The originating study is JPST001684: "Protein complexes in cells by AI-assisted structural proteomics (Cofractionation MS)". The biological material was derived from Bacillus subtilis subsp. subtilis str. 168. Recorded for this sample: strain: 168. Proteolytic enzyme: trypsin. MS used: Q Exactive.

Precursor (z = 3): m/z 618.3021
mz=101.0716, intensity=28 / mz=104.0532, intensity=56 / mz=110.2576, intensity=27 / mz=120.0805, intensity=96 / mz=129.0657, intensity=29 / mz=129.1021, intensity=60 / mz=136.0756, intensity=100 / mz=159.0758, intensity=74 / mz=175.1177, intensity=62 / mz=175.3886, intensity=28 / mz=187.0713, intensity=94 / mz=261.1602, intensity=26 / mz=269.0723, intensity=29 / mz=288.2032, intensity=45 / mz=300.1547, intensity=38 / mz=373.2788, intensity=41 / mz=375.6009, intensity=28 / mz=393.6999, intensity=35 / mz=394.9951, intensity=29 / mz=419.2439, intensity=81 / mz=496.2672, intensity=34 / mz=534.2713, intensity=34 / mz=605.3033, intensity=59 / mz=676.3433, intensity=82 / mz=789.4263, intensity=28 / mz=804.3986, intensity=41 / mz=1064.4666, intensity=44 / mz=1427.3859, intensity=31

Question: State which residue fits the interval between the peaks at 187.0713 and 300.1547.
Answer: A difference of 113.0834 is observed; it matches leucine or isoleucine (L/I), residue mass 113.0841.

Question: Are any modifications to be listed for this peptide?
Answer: No modification to report.

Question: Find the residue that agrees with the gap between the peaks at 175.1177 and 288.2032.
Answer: Measured gap 113.0855 versus residue mass 113.0841: a match to leucine or isoleucine (L/I).

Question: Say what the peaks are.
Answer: 175.12 = y1, 288.20 = y2, 419.24 = y3, 534.27 = y4, 605.30 = y5, 676.34 = y6, 804.40 = y7, 1064.47 = y9, 187.07 = b2, 300.15 = b3, 789.43 = b7, 393.70 = y7-H2O^2, 159.08 = a2, 261.16 = internal LF, 101.07 = immonium Q, 104.05 = immonium M, 120.08 = immonium F

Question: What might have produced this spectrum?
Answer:
- DALFTLQMEQAADMLR, 0.99

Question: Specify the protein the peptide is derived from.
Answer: 5'-3' exonuclease (ypcP, P54161), residues 261 to 276.